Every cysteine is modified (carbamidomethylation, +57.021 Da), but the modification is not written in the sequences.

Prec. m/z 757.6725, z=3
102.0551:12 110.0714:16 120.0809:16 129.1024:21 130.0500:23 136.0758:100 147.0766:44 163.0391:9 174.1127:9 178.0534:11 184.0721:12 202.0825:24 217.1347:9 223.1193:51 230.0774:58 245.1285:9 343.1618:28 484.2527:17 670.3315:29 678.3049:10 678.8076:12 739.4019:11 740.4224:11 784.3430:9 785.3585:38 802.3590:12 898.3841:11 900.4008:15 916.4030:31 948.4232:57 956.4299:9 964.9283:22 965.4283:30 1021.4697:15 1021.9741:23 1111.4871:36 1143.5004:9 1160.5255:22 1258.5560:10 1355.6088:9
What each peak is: 102.06 is Imm-E, 110.07 is Imm-H, 120.08 is Imm-F, 130.05 is y1-NH3, 136.08 is Imm-Y, 147.08 is y1, 202.08 is a2, 217.13 is PF-CO internal, 230.08 is b2, 245.13 is PF internal, 343.16 is b3, 484.25 is y4, 670.33 is y5, 678.30 is y10++, 678.81 is y10++ isotope, 785.36 is y6, 898.38 is b8-H2O, 900.40 is y14++, 916.40 is b8, 948.42 is y7, 964.93 is y15++, 965.43 is y15++ isotope, 1021.47 is y16++, 1021.97 is y16++ isotope, 1111.49 is y8, 1143.50 is b10-NH3, 1160.53 is b10, 1258.56 is y9, 1355.61 is y10
Ranked matches:
1) NDLEDKNSPFYYDWHSLQ, 0.99
Modified residues: none
Elemental formula: C103H139N25O34
Calculated mass: 2269.9916 Da
Share of listed intensity explained: 82%
Bonds covered: 11 of 17

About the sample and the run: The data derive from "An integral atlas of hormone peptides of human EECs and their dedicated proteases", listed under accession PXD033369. The sample is from Homo sapiens. Experimental condition: genotype: CPE knockout. Measurement was carried out with no protease digestion. Acquisition instrument: Orbitrap Exploris 480.